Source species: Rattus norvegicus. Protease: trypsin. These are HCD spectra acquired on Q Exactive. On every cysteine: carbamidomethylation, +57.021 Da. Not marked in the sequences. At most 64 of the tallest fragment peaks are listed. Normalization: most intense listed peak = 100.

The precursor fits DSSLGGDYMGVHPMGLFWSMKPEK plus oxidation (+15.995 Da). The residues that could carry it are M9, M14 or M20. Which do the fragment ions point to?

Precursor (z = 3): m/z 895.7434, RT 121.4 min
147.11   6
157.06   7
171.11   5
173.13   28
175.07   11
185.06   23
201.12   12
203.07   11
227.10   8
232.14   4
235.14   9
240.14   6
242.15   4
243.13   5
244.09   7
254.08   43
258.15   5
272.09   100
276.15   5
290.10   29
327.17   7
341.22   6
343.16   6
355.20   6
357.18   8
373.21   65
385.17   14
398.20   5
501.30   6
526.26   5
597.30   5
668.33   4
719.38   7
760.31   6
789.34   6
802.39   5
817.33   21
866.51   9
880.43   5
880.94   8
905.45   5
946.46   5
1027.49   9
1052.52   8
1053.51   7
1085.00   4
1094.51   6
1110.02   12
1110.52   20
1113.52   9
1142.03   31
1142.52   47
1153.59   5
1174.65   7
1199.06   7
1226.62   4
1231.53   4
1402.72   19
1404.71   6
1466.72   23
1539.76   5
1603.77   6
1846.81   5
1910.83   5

y(15)(2+) at 880.43, y(12) at 1466.72 and y(13) at 1603.77 can be matched with the modification on M14, but not with it on M9. With the modification on M14 there is a fit to y(6) at 719.38, y(7) at 905.45 and y(8) at 1052.52; with it on M20 there is not. The modification is assigned to M14: DSSLGGDYMGVHPM(ox)GLFWSMKPEK.

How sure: very strong, 99%
Fragment assignments:
y(1)	147.11
int. LG	171.11
int. SL-28	173.13
a(2)	175.07
b(2)-18	185.06
int. SL	201.12
b(2)	203.07
int. PE	227.10
y(4)-18(2+)	242.15
y(2)-18	258.15
b(3)-18	272.09
y(2)	276.15
b(3)	290.10
int. LGGD	343.16
y(3)-18	355.20
y(3)	373.21
b(4)-18	385.17
y(4)	501.30
y(6)	719.38
y(13)(2+)	802.39
y(15)(2+)	880.43
y(15)(2+) M+1	880.94
y(7)	905.45
y(17)(2+)	1027.49
y(8)	1052.52
y(18)(2+)	1085.00
y(20)-64(2+)	1110.02
y(20)-64(2+) M+1	1110.52
y(19)(2+)	1113.52
y(20)(2+)	1142.03
y(20)(2+) M+1	1142.52
y(12)-64	1402.72
y(12)	1466.72
y(13)	1603.77